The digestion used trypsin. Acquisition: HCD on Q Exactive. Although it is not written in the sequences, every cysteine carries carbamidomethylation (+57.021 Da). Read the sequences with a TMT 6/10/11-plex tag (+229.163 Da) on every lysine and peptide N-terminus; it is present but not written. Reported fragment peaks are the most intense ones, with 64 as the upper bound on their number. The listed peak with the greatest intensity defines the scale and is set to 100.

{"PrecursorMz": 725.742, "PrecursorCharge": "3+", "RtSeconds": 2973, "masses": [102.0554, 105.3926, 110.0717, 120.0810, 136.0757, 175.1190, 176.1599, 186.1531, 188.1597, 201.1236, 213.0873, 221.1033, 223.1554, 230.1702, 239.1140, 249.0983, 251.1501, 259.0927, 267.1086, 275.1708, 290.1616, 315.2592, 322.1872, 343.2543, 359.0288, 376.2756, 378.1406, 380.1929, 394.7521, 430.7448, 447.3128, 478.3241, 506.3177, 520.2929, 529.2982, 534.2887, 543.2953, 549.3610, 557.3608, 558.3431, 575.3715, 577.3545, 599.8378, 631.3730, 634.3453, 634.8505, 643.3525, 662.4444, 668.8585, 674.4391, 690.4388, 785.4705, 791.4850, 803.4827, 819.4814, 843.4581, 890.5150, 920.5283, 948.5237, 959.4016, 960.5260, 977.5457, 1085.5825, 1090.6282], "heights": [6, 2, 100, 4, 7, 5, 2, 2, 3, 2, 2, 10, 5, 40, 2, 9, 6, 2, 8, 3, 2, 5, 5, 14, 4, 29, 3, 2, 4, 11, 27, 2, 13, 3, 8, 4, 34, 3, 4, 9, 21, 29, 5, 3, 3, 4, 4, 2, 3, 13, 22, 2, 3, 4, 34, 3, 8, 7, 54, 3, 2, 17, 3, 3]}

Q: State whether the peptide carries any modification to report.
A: Modifications to report: none.

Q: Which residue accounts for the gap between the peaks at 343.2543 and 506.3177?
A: The match is tyrosine (Y): gap 163.0634, residue mass 163.0633.

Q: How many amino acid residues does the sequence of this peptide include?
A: The peptide is 15 residues long.

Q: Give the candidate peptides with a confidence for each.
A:
* LYALEEHLSSEVQAK (99%)

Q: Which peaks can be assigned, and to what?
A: 102.0554 (imm E) | 110.0717 (imm H) | 136.0757 (imm Y) | 201.1236 (int LS) | 223.1554 (int HL-CO) | 230.1702 (whole tag) | 239.1140 (int EH-CO) | 249.0983 (int EH-H2O) | 251.1501 (int HL) | 259.0927 (int EE) | 267.1086 (int EH) | 315.2592 (a1) | 343.2543 (b1) | 376.2756 (y1) | 380.1929 (int EHL) | 447.3128 (y2) | 478.3241 (a2) | 506.3177 (b2) | 534.2887 (b7-H2O++) | 543.2953 (b7++) | 549.3610 (a3) | 557.3608 (y3-H2O) | 558.3431 (y3-NH3) | 575.3715 (y3) | 577.3545 (b3) | 599.8378 (b8++) | 634.3453 (b9-H2O++) | 634.8505 (b9-H2O++ 13C) | 643.3525 (b9++) | 662.4444 (a4) | 674.4391 (y4) | 690.4388 (b4) | 785.4705 (y5-H2O) | 791.4850 (a5) | 803.4827 (y5) | 819.4814 (b5) | 890.5150 (y6) | 920.5283 (a6) | 948.5237 (b6) | 960.5260 (y7-NH3) | 977.5457 (y7) | 1085.5825 (b7) | 1090.6282 (y8)

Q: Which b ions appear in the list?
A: b1, b2, b3, b4, b5, b6, b7, b8 and b9.

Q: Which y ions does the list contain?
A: y1, y2, y3, y4, y5, y6, y7 and y8.

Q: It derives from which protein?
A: Rho-associated protein kinase 2 (Rock2, P70336), residues 449 to 463.